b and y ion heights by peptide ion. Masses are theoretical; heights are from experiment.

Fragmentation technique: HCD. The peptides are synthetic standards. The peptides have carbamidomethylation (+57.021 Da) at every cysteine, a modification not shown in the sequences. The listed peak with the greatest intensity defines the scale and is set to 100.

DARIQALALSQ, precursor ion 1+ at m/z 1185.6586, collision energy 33
(147.076,3%) y1
(187.071,3%) b2
(234.108,7%) y2
(343.172,17%) b3
(347.193,3%) y3
(418.230,2%) y4
(456.257,7%) b4
(531.314,2%) y5
(584.315,7%) b5
(602.351,1%) y6
(655.352,6%) b6
(730.409,2%) y7
(768.436,7%) b7
(839.473,11%) b8
(952.557,9%) b9
(999.595,4%) y9
(1039.589,15%) b10
(1070.632,100%) y10

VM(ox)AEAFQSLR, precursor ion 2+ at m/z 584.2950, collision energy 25
(175.119,3%) y1
(247.111,33%) b2
(288.203,2%) y2
(318.148,11%) b3
(375.235,7%) y3
(447.191,7%) b4
(503.294,7%) y4
(518.228,4%) b5
(534.761,23%) y9 2+
(650.362,16%) y5
(665.296,2%) b6
(721.399,24%) y6
(793.355,1%) b7
(850.442,21%) y7
(921.479,100%) y8
(1068.514,3%) y9

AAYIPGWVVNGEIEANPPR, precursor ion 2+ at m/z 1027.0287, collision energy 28
(306.145,63%) b3
(369.224,23%) y3
(419.229,13%) b4
(483.267,4%) y4
(516.282,1%) b5
(554.305,4%) y5
(683.347,6%) y6
(759.382,4%) b7
(796.431,6%) y7
(817.918,100%) y15 2+
(858.451,4%) b8
(874.460,10%) y16 2+
(925.474,2%) y8
(957.519,1%) b9
(982.495,9%) y9
(1096.538,13%) y10
(1195.607,16%) y11
(1294.675,12%) y12
(1480.754,2%) y13
(1537.776,3%) y14
(1634.828,35%) y15

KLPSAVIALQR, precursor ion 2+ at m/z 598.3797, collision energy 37
(175.119,8%) y1
(242.186,6%) b2
(303.178,2%) y2
(416.262,5%) y3
(477.790,11%) y9 2+
(487.299,19%) y4
(600.383,31%) y5
(699.451,18%) y6
(770.488,26%) y7
(857.520,42%) y8
(954.573,100%) y9
(1067.657,8%) y10

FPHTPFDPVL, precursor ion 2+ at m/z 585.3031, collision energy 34
(132.102,29%) y1
(231.170,9%) y2
(245.128,9%) b2
(328.223,19%) y3
(364.182,7%) b6 2+
(382.187,9%) b3
(421.695,25%) b7 2+
(470.222,28%) b8 2+
(483.235,34%) b4
(519.756,2%) b9 2+
(580.288,44%) b5
(727.356,17%) b6
(842.383,100%) b7
(939.436,15%) b8
(1038.504,14%) b9

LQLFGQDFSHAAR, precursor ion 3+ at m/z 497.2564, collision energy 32
(175.119,13%) y1
(227.630,7%) y4 2+
(242.150,100%) b2
(246.156,15%) y2
(271.146,5%) y5 2+
(317.193,27%) y3
(344.680,8%) y6 2+
(355.234,11%) b3
(402.193,13%) y7 2+
(454.252,33%) y4
(466.223,12%) y8 2+
(494.733,83%) y9 2+
(541.284,54%) y5
(568.268,86%) y10 2+
(624.810,33%) y11 2+
(688.353,48%) y6
(688.839,1%) y12 2+
(803.379,69%) y7
(931.438,13%) y8
(988.460,76%) y9
(1135.528,13%) y10

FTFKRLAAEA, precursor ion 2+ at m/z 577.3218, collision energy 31
(219.098,7%) y2
(249.123,49%) b2
(290.135,5%) y3
(432.758,20%) b7 2+
(453.264,66%) y8 2+
(468.277,41%) b8 2+
(474.256,8%) y5
(503.788,90%) y9 2+
(524.287,14%) b4
(532.798,87%) b9 2+
(630.357,32%) y6
(680.388,9%) b5
(758.452,49%) y7
(793.472,11%) b6
(864.509,22%) b7
(905.520,100%) y8
(935.546,28%) b8
(1006.568,15%) y9

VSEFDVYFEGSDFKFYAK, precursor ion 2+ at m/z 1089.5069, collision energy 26
(147.113,6%) y1
(187.108,6%) b2
(218.150,34%) y2
(316.150,6%) b3
(381.213,35%) y3
(463.219,8%) b4
(528.282,42%) y4
(578.246,76%) b5
(656.377,9%) y5
(677.314,49%) b6
(751.354,8%) y12 2+
(800.888,20%) y13 2+
(803.445,32%) y6
(840.377,38%) b7
(858.401,17%) y14 2+
(918.472,9%) y7
(931.935,42%) y15 2+
(987.446,23%) b8
(996.457,39%) y16 2+
(1005.504,18%) y8
(1039.973,48%) y17 2+
(1062.526,95%) y9
(1116.488,6%) b9
(1173.510,8%) b10
(1191.568,67%) y10
(1338.636,100%) y11
(1375.569,7%) b12
(1501.700,85%) y12
(1600.768,18%) y13

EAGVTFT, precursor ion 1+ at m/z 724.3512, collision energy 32
(120.066,4%) y1
(201.087,22%) b2
(258.108,100%) b3
(267.134,33%) y2
(357.177,31%) b4
(368.182,15%) y3
(458.225,27%) b5